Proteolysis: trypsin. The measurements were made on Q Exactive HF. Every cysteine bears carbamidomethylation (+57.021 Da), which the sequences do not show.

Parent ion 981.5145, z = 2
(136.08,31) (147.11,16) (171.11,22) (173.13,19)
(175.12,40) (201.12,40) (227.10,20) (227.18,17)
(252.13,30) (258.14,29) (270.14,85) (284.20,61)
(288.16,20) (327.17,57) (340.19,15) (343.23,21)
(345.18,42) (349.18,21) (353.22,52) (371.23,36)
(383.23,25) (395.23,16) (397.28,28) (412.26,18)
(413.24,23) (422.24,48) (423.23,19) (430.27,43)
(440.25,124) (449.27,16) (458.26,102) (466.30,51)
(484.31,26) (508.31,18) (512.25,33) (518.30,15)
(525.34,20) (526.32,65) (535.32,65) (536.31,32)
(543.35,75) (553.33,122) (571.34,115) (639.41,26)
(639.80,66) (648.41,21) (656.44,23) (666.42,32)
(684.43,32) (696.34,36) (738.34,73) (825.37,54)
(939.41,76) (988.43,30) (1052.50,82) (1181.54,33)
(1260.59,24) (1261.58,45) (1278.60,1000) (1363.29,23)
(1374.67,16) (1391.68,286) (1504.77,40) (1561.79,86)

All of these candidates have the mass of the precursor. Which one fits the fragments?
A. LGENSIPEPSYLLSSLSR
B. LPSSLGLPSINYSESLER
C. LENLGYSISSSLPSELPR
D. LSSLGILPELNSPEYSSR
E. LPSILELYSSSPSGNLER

D = LSSLGILPELNSPEYSSR.

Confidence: 0.99
Peak identities: {"immonium Y": 136.08, "internal-LG": 171.11, "a2": 173.13, "y1": 175.12, "b2": 201.12, "internal-PE": 227.10, "internal-IL": 227.18, "internal-SLG": 258.14, "b3-H2O": 270.14, "internal-LGI": 284.20, "b3": 288.16, "internal-LPE": 340.19, "internal-SSLG": 345.18, "y3": 349.18, "internal-SLGI": 371.23, "b4-H2O": 383.23, "internal-LGIL": 397.28, "b5-H2O": 440.25, "b5": 458.26, "y4": 512.25, "a6": 543.35, "b6-H2O": 553.33, "b6": 571.34, "y11++": 639.80, "a7": 656.44, "b7-H2O": 666.42, "b7": 684.43, "y12++": 696.34, "y6": 738.34, "y7": 825.37, "y8": 939.41, "y9": 1052.50, "y10": 1181.54, "y11-H2O": 1260.59, "y11-NH3": 1261.58, "y11": 1278.60, "y12": 1391.68, "y13": 1504.77, "y14": 1561.79}